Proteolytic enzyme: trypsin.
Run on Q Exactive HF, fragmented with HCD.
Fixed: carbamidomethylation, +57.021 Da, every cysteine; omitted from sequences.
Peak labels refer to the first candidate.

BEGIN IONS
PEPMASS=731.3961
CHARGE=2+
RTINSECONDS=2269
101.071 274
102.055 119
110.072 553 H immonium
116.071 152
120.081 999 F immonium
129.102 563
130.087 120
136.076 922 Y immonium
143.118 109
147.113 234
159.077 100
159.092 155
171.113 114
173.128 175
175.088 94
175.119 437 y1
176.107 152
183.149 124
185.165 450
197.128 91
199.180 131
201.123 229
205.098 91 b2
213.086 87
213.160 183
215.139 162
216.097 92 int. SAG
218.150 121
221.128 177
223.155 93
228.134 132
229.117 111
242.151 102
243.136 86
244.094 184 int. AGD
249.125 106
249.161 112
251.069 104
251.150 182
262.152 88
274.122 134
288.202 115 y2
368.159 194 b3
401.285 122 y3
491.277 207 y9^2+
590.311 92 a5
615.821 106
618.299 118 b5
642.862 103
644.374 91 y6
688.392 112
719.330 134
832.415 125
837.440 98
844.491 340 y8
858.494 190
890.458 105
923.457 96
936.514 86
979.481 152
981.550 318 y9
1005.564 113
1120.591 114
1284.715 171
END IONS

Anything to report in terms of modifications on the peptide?
No, none.

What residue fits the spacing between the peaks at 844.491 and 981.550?
They sit 137.059 apart, and that matches histidine (H) (residue mass 137.059).

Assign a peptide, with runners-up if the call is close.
{"FGYIHLSAGDLLR": "almost certain"}

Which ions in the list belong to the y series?
y1, y2, y3, y6, y8 and y9.

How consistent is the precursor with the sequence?
From the calculated m/z, 731.3961, an error of 0.0 ppm follows.